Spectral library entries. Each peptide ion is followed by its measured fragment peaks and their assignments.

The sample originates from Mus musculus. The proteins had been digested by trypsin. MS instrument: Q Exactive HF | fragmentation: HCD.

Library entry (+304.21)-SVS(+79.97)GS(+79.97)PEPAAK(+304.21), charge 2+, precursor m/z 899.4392
136.0619	453	?
152.0568	320	?
153.0407	48	?
167.0816	34	?
175.1190	64	?
227.1028	43	?
230.1704	283	?
232.1771	53	?
233.1806	85	?
235.1188	41	?
240.1342	34	internal PAA
248.1939	54	?
304.1400	37	?
305.2144	341	cleaved tag
306.0489	42	?
312.0491	80	?
323.2252	69	?
330.0596	66	?
364.2514	88	a1
374.2361	77	?
388.2879	156	?
392.2464	389	b1
418.2986	45	?
420.2411	40	?
451.3200	575	y1
461.2839	34	?
463.3203	78	a2
473.3040	64	b2-H2O
491.3150	135	b2
522.3575	314	y2
535.3301	35	?
548.3728	36	?
560.3369	208	b3-H3PO4
578.3471	33	?
593.3945	63	y3
617.3581	96	b4-H3PO4
634.3366	32	?
668.3693	56	?
672.4360	35	y4-H2O
686.3796	641	?
690.4473	999	y4
704.3903	156	?
783.4309	57	?
784.3565	76	b5-H3PO4
792.4578	52	?
801.4596	261	?
810.4659	155	?
880.5218	48	?
884.4814	55	?
912.4748	219	?
916.5430	254	y6
930.4863	99	?
985.5640	34	y7-H3PO4
1080.5664	48	?
1111.6055	46	?
1151.6012	50	?
1429.7778	35	?
1440.7792	45	?
1441.7777	82	?
1444.7897	56	?
1445.7926	88	?
1446.7969	115	?
1464.8038	33	?
1465.8113	37	?
P(correct): 99%